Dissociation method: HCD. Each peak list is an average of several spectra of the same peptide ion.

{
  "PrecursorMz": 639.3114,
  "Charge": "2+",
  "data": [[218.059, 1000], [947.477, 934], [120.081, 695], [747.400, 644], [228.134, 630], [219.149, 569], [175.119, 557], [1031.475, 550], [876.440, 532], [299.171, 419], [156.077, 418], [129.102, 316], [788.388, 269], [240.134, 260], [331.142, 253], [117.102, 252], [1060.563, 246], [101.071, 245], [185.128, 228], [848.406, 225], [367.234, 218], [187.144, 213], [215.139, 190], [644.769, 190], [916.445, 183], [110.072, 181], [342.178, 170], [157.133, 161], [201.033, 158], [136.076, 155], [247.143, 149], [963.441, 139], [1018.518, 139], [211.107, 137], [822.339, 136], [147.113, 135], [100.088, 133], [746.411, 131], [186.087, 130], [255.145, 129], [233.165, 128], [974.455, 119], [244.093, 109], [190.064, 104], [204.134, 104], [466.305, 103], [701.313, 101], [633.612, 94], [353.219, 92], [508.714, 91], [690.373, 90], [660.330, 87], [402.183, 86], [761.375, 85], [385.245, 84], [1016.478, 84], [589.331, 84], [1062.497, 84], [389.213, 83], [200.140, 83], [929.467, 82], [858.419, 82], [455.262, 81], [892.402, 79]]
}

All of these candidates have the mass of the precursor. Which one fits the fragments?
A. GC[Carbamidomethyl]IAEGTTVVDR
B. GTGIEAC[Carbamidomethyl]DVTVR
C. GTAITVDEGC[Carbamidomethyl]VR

Option A, GC[Carbamidomethyl]IAEGTTVVDR. Matched b and y ions per candidate: 11 for A, 3 for B and 1 for C.

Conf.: confident
What each peak is: y1 = 175.119; a2 = 190.064; b2 = 218.059; b3 = 331.142; y3 = 389.213; b4 = 402.183; y5 = 589.331; y6 = 690.373; y7 = 747.400; y8 = 876.440; y9-H2O = 929.467; y9 = 947.477; y10 = 1060.563